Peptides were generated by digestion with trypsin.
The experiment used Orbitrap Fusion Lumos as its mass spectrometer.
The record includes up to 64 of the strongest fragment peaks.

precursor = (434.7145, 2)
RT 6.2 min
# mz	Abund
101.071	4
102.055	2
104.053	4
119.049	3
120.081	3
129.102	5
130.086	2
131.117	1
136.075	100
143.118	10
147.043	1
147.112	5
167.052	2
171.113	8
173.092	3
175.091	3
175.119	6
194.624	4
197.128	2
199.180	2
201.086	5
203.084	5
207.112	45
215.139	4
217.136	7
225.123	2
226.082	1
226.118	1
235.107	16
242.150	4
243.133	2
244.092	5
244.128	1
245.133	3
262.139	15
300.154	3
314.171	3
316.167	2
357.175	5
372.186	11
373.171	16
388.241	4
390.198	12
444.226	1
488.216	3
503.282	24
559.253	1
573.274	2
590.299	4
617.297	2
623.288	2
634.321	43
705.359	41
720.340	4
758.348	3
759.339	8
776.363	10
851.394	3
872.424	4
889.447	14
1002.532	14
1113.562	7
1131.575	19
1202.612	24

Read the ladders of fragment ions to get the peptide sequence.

Precursor m/z = 434.7145, charge = 2+, neutral mass = 867.414 Da.

We read the y series from the C-terminus, starting from water plus a proton (19.018):
y1 147.112: +128.094 = K
y2 262.139: +115.027 = D
y3 390.198: +128.059 = Q
y4 503.282: +113.084 = L/I
y5 634.321: +131.039 = M
y6 705.359: +71.038 = A
MH+ - last y ion: 163.06 = Y

The matched peptide reads YAMLQDK and has a calculated mass of 867.416 Da. The mass differences alone cannot distinguish L from I.

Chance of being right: 0.99
Marked peaks: 147.112 y1; 262.139 y2; 390.198 y3; 503.282 y4; 634.321 y5; 705.359 y6; 235.107 b2; 129.102 y1-H2O; 130.086 y1-NH3; 244.128 y2-H2O; 372.186 y3-H2O; 373.171 y3-NH3; 617.297 y5-NH3; 207.112 a2; 175.091 internal-AM-CO; 203.084 internal-AM; 217.136 internal-ML-CO; 242.150 internal-LQ; 244.092 internal-QD; 245.133 internal-ML; 316.167 internal-AML; 357.175 internal-LQD; 444.226 internal-AMLQ; 488.216 internal-MLQD; 101.071 Q immonium; 104.053 M immonium; 136.075 Y immonium